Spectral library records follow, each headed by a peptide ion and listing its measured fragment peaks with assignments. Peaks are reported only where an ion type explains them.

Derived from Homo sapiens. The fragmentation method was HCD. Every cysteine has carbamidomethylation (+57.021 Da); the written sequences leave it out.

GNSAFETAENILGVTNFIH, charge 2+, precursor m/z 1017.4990
631.3207 <100> = y5 / 787.4109 <96> = y7 / 156.0768 <77> = y1 / 900.4931 <58> = y8 / 120.0810 <35> = immonium F
269.1612 <33> = y2 / 110.0717 <32> = immonium H / 1127.6180 <26> = y10 / 1256.6661 <24> = y11 / 530.2731 <23> = y4
363.1660 <22> = int(TNF) / 416.2290 <20> = y3 / 1327.7052 <20> = y12 / 1428.7476 <18> = y13 / 730.3853 <17> = y6
241.0940 <17> = b3-H2O / 1117.4950 <15> = b11-NH3 / 1013.5797 <15> = y9 / 761.3145 <14> = b8-NH3 / 313.1146 <14> = b4-NH3
277.1183 <12> = int(FE) / 1134.5170 <12> = b11 / 330.1400 <11> = b4 / 460.1836 <11> = b5-NH3 / 689.2943 <11> = b7-H2O
Assignment confidence: 99%

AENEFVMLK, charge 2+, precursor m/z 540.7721
173.0920 <100> = a2 / 880.4597 <58> = y7 / 120.0810 <55> = immonium F / 102.0554 <48> = immonium E / 201.0869 <45> = b2
391.2369 <43> = y3 / 147.1127 <42> = y1 / 260.1969 <26> = y2 / 391.1610 <24> = int(NEF) / 637.3726 <24> = y5
490.3054 <23> = y4 / 129.1023 <21> = y1-H2O / 490.2296 <20> = int(NEFV) / 130.0863 <19> = y1-NH3 / 244.0930 <19> = int(EN)
249.1232 <17> = int(EF-CO) / 766.4161 <15> = y6 / 226.0826 <11> = int(EN-H2O) / 277.1184 <9> = int(EF) / 863.4353 <8> = y7-NH3
992.4839 <8> = y8-NH3 / 216.0980 <7> = int(EN-CO)
Assignment confidence: 99%

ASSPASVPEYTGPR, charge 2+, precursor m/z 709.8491
819.3995 <100> = y7 / 1005.5004 <22> = y9 / 238.1189 <15> = int(SPA-H2O) / 256.1294 <12> = int(SPA) / 918.4680 <10> = y8
1173.5898 <9> = y11 / 1076.5374 <9> = y10 / 169.0974 <9> = int(PA) / 587.2989 <8> = y11++ / 325.1507 <8> = b4-H2O
228.0980 <6> = b3-H2O / 355.1981 <5> = int(PASV) / 141.1023 <4> = int(PA-CO) / 593.3036 <4> = y5 / 127.0868 <4> = int(GP-CO)
582.2879 <4> = b7-H2O / 343.1614 <4> = b4 / 396.1879 <3> = b5-H2O / 410.2034 <3> = y7++ / 185.0925 <3> = int(SP)
136.0760 <2> = immonium Y / 578.2942 <2> = y11-H2O++ / 802.3784 <2> = y7-NH3 / 329.1936 <2> = y3 / 414.1984 <2> = b5
621.8082 <2> = y12-H2O++ / 155.0815 <2> = int(GP) / 157.0973 <2> = int(SP-CO)
Assignment confidence: 99%

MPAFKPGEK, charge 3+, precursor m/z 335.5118
430.2285 <100> = y4 / 129.1020 <56> = y1-H2O / 141.1019 <35> = int(PA-CO) / 169.0967 <28> = int(PA) / 705.3939 <28> = y6
412.2162 <23> = y4-H2O / 776.4286 <21> = y7 / 284.1229 <18> = int(PGE) / 291.8326 <16> = y8+++ / 437.2441 <16> = y8++
333.1761 <16> = y3 / 558.3232 <15> = y5 / 215.6181 <15> = y4++ / 130.0864 <11> = y1-NH3 / 388.7184 <11> = y7++
120.0809 <11> = immonium F / 276.1698 <11> = int(FK) / 147.1125 <11> = y1 / 316.1643 <9> = int(PAF) / 155.0814 <8> = int(PG)
540.3149 <5> = y5-H2O / 258.1435 <4> = y2-H2O / 353.1967 <3> = y6++ / 444.2608 <3> = int(PAFK) / 687.3788 <3> = y6-H2O
541.3084 <2> = int(PAFKP)
Assignment confidence: 99%

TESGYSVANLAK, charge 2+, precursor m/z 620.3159
231.0977 <100> = b2 / 203.1031 <60> = a2 / 702.4163 <46> = y7 / 611.3115 <41> = prec-H2O++ / 201.1235 <41> = y2-NH3
136.0759 <22> = immonium Y / 922.5068 <22> = y9 / 516.3144 <21> = y5 / 865.4797 <19> = y8 / 357.1423 <7> = b4-H2O
318.1315 <7> = b3 / 496.2682 <6> = y10-H2O++ / 218.1503 <6> = y2 / 538.2163 <5> = b5 / 129.1023 <5> = y1-H2O
445.2771 <4> = y4
Assignment confidence: 99%